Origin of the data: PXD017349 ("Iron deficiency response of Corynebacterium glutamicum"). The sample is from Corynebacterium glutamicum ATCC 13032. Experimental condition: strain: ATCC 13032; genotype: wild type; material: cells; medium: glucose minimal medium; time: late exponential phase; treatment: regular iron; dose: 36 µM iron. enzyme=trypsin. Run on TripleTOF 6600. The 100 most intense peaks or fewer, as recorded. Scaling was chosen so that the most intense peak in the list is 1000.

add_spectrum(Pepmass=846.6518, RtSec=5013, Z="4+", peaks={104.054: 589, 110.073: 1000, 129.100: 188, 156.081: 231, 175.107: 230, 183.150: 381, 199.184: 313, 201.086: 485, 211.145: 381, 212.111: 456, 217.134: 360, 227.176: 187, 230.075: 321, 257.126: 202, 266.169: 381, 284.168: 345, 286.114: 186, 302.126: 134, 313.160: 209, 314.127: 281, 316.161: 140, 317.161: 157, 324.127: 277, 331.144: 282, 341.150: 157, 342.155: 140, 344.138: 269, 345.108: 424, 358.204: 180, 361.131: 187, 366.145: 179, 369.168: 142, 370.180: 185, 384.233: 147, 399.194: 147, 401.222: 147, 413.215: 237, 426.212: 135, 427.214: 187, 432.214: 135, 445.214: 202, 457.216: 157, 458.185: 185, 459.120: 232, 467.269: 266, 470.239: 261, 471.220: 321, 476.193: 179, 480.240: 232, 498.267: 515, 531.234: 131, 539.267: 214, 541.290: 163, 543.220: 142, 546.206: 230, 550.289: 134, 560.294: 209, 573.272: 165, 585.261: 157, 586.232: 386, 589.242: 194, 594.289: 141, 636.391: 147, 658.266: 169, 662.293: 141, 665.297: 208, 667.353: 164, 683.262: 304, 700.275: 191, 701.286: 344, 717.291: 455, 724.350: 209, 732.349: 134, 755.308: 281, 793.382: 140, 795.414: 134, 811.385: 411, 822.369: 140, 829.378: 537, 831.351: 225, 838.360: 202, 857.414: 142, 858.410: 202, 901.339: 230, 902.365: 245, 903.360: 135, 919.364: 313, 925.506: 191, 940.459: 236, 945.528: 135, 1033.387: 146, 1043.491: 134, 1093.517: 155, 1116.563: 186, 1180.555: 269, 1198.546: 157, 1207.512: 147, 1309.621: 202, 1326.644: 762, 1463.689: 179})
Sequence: MNDDLQMAMILADTPIFHPNTGKPFDGEHK, 90%
Formula: C148H227N39O46S3
Precursor mass error: -0.1 ppm
Matched intensity: 32%
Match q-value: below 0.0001
Protein's organism: Corynebacterium glutamicum
Explained peaks:
  284.168 y2+
  413.215 y3+
  470.239 y4+
  585.261 y5+
  829.378 y7+
  1326.644 y12+
  1463.689 y13+
  732.349 y13++
  717.291 b6+
  919.364 b8+
  811.385 y7-H2O+
  940.459 y8-NH3+
  1309.621 y12-NH3+
  459.120 b4-NH3+
  901.339 b8-H2O+
  1033.387 b9-NH3+
  324.127 int(GEH)
  331.144 int(QMA)
  458.185 int(NDDL)
  498.267 int(PNTGK)
  104.054 Imm-M
  110.073 Imm-H